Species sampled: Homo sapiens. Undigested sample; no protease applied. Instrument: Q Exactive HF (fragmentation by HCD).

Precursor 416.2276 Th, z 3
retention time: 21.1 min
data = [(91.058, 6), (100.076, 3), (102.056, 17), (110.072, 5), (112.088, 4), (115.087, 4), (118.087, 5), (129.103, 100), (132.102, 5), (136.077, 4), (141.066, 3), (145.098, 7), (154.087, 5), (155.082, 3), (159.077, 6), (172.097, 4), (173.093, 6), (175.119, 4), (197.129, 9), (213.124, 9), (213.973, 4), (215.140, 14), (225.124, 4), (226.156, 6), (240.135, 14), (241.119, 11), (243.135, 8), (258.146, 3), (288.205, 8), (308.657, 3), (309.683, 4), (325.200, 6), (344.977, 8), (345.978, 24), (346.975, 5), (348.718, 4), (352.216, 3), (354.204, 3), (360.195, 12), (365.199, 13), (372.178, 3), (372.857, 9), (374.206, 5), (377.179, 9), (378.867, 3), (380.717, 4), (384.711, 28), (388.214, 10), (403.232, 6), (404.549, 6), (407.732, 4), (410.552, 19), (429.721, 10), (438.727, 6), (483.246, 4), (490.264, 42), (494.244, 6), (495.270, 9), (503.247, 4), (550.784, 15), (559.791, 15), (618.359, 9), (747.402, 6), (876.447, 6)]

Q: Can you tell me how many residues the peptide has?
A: The peptide has 10 residues.

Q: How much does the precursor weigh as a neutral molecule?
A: The calculation (m/z − 1.00728) × 3 returns 1245.661 Da.

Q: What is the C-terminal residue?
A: Leucine or isoleucine, written L/I.

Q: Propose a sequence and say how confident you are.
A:
  KELEEKSDRL (confident, 99%)

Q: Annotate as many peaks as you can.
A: y4 490.264, p-NH3(3+) 410.552, E immonium 102.056, y9(2+) 559.791, y9-H2O(2+) 550.784, b2-H2O 240.135, y6-H2O(2+) 365.199, b2-NH3 241.119, y7-H2O(2+) 429.721, y8(2+) 495.270, y5 618.359, y2 288.205, y3 403.232, y6 747.402, y7(2+) 438.727, y7 876.447, y1 132.102, y6(2+) 374.206, b4-NH3 483.246, R-NH3 immonium 112.088, y5(2+) 309.683, internal-ELE 372.178, b3-NH3 354.204, b2 258.146

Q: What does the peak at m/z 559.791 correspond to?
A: At m/z 559.791: y9(2+), corresponding to the last 9 residues (ELEEKSDRL), charge 2+.

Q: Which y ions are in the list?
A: y1, y2, y3, y4, y5, y6, y7, y8 and y9.